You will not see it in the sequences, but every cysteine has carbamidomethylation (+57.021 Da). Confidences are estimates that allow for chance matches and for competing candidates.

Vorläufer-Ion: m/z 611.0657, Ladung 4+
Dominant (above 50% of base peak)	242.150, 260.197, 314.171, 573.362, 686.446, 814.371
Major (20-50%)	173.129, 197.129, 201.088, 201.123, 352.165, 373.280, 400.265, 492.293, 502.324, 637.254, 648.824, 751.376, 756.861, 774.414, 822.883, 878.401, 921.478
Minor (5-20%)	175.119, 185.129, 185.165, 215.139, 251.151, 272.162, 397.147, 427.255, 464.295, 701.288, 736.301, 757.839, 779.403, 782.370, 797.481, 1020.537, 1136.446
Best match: AAVIHGSDLREM(ox)SEDQLAEIIK (very high)
PTMs: oxidation on M12
Molecular formula: C103H173N29O37S
Calculated monoisotopic mass: 2440.2268 Da
Share of listed intensity explained: 65%
Bond coverage: 11 of 21
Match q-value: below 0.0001
Protein: Sodium/potassium-transporting ATPase subunit alpha (eat-6, Q27461)
Protein positions: 635-656
Organism: Caenorhabditis elegans
Residues the ladder does not order: A1-V3, I4-H5, G6-D8, L9-M12, S13-E14, I21-K22
Annotated peaks: int(LA) at 185.129 | int(AE) at 201.088 | b3 at 242.150 | int(IH) at 251.151 | y2 at 260.197 | int(LAE) at 314.171 | y3 at 373.280 | int(HGSD) at 397.147 | int(LAEI) at 427.255 | a5 at 464.295 | b5 at 492.293 | y4 at 502.324 | y5 at 573.362 | b12 2+ at 648.824 | y6 at 686.446 | b8 at 751.376 | b14 2+ at 756.861 | y7-NH3 at 797.481 | b15 2+ at 814.371 | b16 2+ at 878.401

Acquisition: The study's record names Caenorhabditis elegans and Homo sapiens. Proteins were digested with trypsin. Instrument: Q Exactive HF, HCD.